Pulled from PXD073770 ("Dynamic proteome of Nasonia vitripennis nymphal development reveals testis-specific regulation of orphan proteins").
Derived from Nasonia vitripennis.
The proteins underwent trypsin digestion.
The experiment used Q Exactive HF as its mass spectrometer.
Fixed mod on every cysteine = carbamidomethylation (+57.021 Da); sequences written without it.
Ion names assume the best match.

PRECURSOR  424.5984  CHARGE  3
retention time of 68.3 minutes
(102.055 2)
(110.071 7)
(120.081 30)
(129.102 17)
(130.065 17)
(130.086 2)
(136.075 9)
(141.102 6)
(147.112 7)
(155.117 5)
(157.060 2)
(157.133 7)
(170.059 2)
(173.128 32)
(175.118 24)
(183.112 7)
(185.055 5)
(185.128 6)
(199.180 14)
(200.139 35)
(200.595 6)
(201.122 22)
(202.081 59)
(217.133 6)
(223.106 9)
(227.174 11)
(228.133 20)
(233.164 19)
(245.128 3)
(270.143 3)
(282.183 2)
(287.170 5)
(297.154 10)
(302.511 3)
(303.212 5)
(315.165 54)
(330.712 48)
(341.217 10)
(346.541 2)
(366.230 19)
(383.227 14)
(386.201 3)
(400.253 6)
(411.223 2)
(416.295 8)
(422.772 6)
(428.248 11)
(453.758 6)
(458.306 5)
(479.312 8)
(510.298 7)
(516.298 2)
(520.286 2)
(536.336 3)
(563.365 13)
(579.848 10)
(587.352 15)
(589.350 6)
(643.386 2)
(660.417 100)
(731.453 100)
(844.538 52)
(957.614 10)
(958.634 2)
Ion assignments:
* 175.118 = y1
* 303.212 = y2
* 416.295 = y3
* 563.365 = y4
* 282.183 = y4^2
* 660.417 = y5
* 330.712 = y5^2
* 731.453 = y6
* 366.230 = y6^2
* 844.538 = y7
* 422.772 = y7^2
* 957.614 = y8
* 479.312 = y8^2
* 536.336 = y9^2
* 579.848 = y10^2
* 201.122 = b2
* 315.165 = b3
* 428.248 = b4
* 200.139 = y3-NH3^2
* 643.386 = y5-NH3
* 183.112 = b2-H2O
* 297.154 = b3-H2O
* 411.223 = b4-NH3
* 173.128 = a2
* 287.170 = a3
* 400.253 = a4
* 157.133 = IA-CO internal
* 185.128 = IA internal
* 199.180 = LI-CO internal
* 202.081 = SN internal
* 217.133 = PF-CO internal
* 227.174 = LI internal
* 228.133 = NL internal
* 245.128 = PF internal
* 341.217 = NLI internal
* 120.081 = immonium F
Top hit: ISNLIAPFLKR
Assignment confidence: confident
Could also be: nothing close
Calculated mass: 1270.7761 Da
Taxon: Nasonia vitripennis